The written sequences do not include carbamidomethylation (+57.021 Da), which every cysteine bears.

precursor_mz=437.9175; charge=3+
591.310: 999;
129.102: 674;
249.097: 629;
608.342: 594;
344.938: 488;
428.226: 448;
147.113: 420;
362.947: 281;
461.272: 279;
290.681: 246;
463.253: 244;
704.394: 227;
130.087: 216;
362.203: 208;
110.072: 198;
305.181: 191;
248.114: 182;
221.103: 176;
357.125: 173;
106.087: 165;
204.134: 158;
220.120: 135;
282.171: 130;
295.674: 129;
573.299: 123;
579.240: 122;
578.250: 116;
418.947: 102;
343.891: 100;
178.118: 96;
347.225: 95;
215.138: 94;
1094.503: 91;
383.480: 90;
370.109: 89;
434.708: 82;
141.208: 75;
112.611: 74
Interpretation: KHQTLLGATGTGK
Chance of being right: 99%
Formula: C56H98N18O18; Monoisotopic mass: 1310.7306 Da; Cleavages seen: 7 of 12; Protein: UvrABC system protein B (uvrB, A0ABM5M1J6); Residues: 33-45; Taxon: Bacillus atrophaeus
Annotation:
591.310: y_7
129.102: y_1-H2O
147.113: y_1
463.253: y_5
704.394: y_8
130.087: y_1-NH3
362.203: y_4
110.072: Imm-H
305.181: y_3
204.134: y_2
295.674: b_5-H2O 2+
573.299: y_7-H2O
215.138: int. TL

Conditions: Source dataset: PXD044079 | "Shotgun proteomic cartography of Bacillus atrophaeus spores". Source organism: Bacillus atrophaeus ATCC 9372. Sample details: strain: ATCC 9372; material: spores; extract: SDS-PAGE single band, trypsin digest. The peptides result from digestion with trypsin. Measured on Q Exactive HF.